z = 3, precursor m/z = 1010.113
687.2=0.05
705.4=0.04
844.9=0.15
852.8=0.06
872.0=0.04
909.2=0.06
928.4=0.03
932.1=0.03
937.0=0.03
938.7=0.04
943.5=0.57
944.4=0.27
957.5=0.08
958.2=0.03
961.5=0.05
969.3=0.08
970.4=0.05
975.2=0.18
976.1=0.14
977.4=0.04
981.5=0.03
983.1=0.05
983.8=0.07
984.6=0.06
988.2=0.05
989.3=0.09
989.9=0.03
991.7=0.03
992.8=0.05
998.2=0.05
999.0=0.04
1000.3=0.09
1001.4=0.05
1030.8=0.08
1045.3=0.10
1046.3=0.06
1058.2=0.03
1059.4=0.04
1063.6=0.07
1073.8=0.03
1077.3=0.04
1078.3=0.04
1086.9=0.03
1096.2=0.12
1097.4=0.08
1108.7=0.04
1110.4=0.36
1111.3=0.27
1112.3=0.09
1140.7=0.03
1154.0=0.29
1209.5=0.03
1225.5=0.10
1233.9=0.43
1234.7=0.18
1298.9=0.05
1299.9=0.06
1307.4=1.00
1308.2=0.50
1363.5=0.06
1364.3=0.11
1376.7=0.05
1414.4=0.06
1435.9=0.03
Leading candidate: GTGSIFC[Carbamidomethyl]DMNELEMAYFNHDVELHAK
Posterior probability: 0.90
Modifications: carbamidomethylation on C7
Chemical formula: C131H194N34O43S3
Explained intensity: 25%
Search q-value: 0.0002
From protein: DNA-directed RNA polymerase subunit beta' (rpoC, A0ABT5US91)
Precursor neutral mass: 3027.317 Da
Explained peaks:
mz,ion
969.3,b9
970.4,b9 iso1
1030.8,y17 2+
1096.2,y18 2+
1209.5,y10
1233.9,y20 2+
1307.4,y21 2+

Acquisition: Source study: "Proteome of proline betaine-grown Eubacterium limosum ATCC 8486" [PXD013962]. Sample: Eubacterium limosum. The sample: strain: ATCC 8486; material: cells; medium: defined medium with 50 mM proline betaine; treatment: growth substrate proline betaine. Cleaved with trypsin. Spectra were acquired on Orbitrap Fusion. MS2 resolution: low (0.5 m/z tolerance).